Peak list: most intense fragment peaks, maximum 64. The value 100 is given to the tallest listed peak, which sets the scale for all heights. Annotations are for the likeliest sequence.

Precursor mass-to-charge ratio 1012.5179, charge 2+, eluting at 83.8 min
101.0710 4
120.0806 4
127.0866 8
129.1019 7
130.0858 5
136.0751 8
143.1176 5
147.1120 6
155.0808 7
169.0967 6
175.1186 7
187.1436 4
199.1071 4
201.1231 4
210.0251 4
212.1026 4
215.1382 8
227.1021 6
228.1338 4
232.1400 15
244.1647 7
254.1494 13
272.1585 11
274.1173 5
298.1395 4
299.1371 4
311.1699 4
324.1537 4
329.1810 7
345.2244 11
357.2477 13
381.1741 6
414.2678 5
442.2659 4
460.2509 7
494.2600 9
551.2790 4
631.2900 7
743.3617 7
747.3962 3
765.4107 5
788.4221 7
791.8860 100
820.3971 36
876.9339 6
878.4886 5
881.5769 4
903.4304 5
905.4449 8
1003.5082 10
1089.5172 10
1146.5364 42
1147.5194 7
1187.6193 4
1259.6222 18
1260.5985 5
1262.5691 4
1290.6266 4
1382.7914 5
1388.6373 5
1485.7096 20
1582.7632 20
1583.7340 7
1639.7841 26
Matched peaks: {"y1 +R": 175.1186, "y2 +G": 232.1400, "y3 +I": 345.2244, "y4 +D": 460.2509, "y7 +SLQ": 788.4221, "y10 +GED": 1089.5172, "y11 +G": 1146.5364, "y12 +L": 1259.6222, "y14 +PE": 1485.7096, "y14++": 743.3617, "y15 +P": 1582.7632, "y15++": 791.8860, "y16 +G": 1639.7841, "y16++": 820.3971, "y17++ +I": 876.9339, "y18++ +G": 905.4449, "b2 +LT": 215.1382, "b3 +G": 272.1585, "b5 +IG": 442.2659, "b8 +PPE": 765.4107, "b9 +L": 878.4886, "b3-H2O": 254.1494, "b8-H2O": 747.3962, "a2": 187.1436, "a3": 244.1647, "a5": 414.2678, "p-H2O++": 1003.5082, "internal-GP-CO": 127.0866, "internal-GP": 155.0808, "internal-PE-CO": 199.1071, "internal-SL": 201.1231, "internal-PE": 227.1021, "internal-GIG": 228.1338, "internal-SLQ-H2O": 311.1699, "internal-PPE": 324.1537, "internal-SLQ": 329.1810, "internal-GPPE": 381.1741, "internal-PPELG": 494.2600, "internal-PPELGG": 551.2790, "imm Q": 101.0710}
Call: LTGIGPPELGGEDSLQDIGR
Match probability: 99%
Other possibilities: none
Mods: none
Molecular formula: C86H142N24O32
Precursor mass error: -0.5 ppm
Cleavages seen: 13 of 19
Observed mass: 2023.021 Da
Stretches of unproven order: L1-T2, P7-E8, G11-D13, S14-Q16

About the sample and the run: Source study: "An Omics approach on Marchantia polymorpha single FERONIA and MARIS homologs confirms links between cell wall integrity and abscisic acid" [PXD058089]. The sample was taken from Marchantia polymorpha. Recorded for this sample: run type: fraction series; material: thallus with rhizoids; pooled conditions: Tak-1, Tak-2, Mpfer-1, Mpmri-1; extract: strong cation exchange fractionation; fraction: SCX fraction 5. Proteins were subjected to digestion with trypsin. Peptides were fragmented with HCD and the spectra were recorded on Q Exactive Plus.